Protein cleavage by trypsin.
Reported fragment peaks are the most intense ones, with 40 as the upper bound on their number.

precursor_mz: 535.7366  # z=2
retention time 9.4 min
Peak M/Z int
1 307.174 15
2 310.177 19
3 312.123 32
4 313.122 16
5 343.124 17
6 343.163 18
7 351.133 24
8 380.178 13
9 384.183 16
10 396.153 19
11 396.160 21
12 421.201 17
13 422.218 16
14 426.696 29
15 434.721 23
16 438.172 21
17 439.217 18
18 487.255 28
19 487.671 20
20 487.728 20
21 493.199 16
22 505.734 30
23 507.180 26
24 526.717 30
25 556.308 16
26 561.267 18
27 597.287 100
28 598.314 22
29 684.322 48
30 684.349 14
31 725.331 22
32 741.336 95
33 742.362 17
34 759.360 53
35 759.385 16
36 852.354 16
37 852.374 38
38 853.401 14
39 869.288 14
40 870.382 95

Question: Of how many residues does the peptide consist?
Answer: It has 10 residues.

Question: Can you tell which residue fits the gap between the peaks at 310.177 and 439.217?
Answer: The interval measures 129.040 and matches glutamate (E), residue mass 129.043.

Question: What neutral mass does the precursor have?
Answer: With 1.00728 as the proton mass, (m/z − 1.00728) × 2 = 1069.459 Da.

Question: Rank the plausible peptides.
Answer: EAEGSSAEYK
Certainty: 99%

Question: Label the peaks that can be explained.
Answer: [(597.287, "y5"), (870.382, "y8"), (741.336, "y7"), (684.322, "y6"), (852.374, "y8-H2O"), (312.123, "b3-H2O"), (426.696, "y8-H2O 2+"), (310.177, "y2"), (439.217, "y3"), (421.201, "y3-H2O")]

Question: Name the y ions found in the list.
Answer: y2, y3, y5, y6, y7 and y8.

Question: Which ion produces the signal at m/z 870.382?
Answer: m/z 870.382 is labelled y8, which refers to the last 8 residues (EGSSAEYK), charge 1+.

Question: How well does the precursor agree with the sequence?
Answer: By calculation the m/z is 535.7355, which means an error of +2.1 ppm.